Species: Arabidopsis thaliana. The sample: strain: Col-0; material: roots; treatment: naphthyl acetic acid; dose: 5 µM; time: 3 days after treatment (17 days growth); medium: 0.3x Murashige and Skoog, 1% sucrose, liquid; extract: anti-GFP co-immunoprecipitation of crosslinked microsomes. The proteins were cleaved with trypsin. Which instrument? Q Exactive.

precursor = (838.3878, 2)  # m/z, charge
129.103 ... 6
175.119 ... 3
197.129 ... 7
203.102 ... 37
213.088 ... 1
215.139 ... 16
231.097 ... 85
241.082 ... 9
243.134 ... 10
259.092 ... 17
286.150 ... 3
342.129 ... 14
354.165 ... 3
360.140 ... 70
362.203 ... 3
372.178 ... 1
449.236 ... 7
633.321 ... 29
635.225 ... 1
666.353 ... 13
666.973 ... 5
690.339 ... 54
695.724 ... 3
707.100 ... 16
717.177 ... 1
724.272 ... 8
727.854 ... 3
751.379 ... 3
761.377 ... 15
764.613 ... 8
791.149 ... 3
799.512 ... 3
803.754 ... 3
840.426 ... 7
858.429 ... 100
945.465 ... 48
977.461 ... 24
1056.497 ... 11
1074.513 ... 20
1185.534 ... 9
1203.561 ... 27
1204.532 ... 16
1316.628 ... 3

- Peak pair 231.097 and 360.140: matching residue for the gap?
  A difference of 129.043 is observed; it matches glutamate (E), residue mass 129.043.

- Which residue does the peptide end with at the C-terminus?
  Lysine (K)

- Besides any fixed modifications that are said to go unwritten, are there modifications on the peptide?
  No.

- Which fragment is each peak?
  y4 at 362.203 | y5 +S at 449.236 | y7 +PS at 633.321 | y8 +G at 690.339 | y9 +A at 761.377 | y10 +P at 858.429 | y11 +S at 945.465 | y12 +E at 1074.513 | y13 +E at 1203.561 | y14 +I at 1316.628 | b2 +TE at 231.097 | b3 +E at 360.140 | y1-H2O at 129.103 | y10-H2O at 840.426 | y12-H2O at 1056.497 | y13-H2O at 1185.534 | b2-H2O at 213.088 | b3-H2O at 342.129 | a2 at 203.102 | int(EI-CO) at 215.139 | int(EE-H2O) at 241.082 | int(EI) at 243.134 | int(EE) at 259.092 | int(EEI-H2O) at 354.165 | int(EEI) at 372.178

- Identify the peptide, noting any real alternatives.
  TEEIEESPAGPSSGSAK [near certain, 99%]

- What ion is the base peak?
  The peak at m/z 858.429 is assigned to y10, which represents the last 10 residues (PAGPSSGSAK), charge 1+.

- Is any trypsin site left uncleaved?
  No, none.